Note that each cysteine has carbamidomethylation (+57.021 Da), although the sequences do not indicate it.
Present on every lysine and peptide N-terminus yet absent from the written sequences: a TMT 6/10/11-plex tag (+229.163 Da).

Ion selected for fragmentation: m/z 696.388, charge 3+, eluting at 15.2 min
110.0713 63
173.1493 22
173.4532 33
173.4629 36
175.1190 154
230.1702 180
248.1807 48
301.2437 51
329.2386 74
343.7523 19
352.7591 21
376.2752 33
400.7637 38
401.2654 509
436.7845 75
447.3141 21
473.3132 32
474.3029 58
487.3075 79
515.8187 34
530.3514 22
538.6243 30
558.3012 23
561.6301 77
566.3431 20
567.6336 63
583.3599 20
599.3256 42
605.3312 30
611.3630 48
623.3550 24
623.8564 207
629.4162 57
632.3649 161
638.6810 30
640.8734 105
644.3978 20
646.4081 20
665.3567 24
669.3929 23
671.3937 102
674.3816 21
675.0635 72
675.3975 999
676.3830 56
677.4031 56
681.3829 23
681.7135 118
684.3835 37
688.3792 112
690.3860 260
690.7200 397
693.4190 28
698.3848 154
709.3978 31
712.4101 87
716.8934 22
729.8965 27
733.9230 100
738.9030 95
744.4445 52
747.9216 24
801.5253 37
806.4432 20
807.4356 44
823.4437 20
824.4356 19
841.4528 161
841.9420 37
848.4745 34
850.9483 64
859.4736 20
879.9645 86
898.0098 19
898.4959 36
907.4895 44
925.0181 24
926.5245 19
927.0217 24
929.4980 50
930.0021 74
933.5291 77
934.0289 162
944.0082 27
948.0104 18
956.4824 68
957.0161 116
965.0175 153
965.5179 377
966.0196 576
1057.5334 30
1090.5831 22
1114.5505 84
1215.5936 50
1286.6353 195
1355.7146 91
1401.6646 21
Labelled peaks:
ion	m/z
y1 +R	175.1190
y4 +SLV	474.3029
y5 +H	611.3630
y6 +T	712.4101
y7 +E	841.4528
y8 +D	956.4824
y9 +T	1057.5334
y10 +G	1114.5505
y11 +T	1215.5936
y12 +A	1286.6353
y13 +D	1401.6646
y14^2+ +K	879.9645
b1 +V	329.2386
b2^2+ +K	343.7523
b3 +D	801.5253
b3^2+	401.2654
b4^2+ +A	436.7845
b5^2+ +T	487.3075
b6^2+ +G	515.8187
b7^2+ +T	566.3431
b8^2+ +D	623.8564
b9^2+ +E	688.3792
b10^2+ +T	738.9030
b11^2+ +H	807.4356
b12^2+ +S	850.9483
b13^2+ +L	907.4895
b14^2+ +V	957.0161
y7-H2O	823.4437
b10-H2O^2+	729.8965
b12-H2O^2+	841.9420
b14-H2O^2+	948.0104
a1	301.2437
precursor-H2O^3+	690.3860
precursor-NH3^3+	690.7200
Imm-H	110.0713
cleaved tag	230.1702
Proposed peptide: VKDATGTDETHSLVR [99%]
PTMs: only the fixed ones | Calculated monoisotopic mass: 2086.1424 Da | Intensity explained: 43% | Bonds covered: 14 of 14 | Protein: Outer dynein arm-docking complex subunit 3 (ODAD3, A5D8V7) | Position in protein: 362-376 | Organism: Homo sapiens | Measured neutral mass: 2086.142 Da | Order taken from the database: none

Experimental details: The sample analysed here came from Homo sapiens. The sample: material: sperm from semen; clinical group: normal. Proteolysis: trypsin. Run on Orbitrap Fusion, fragmented with HCD.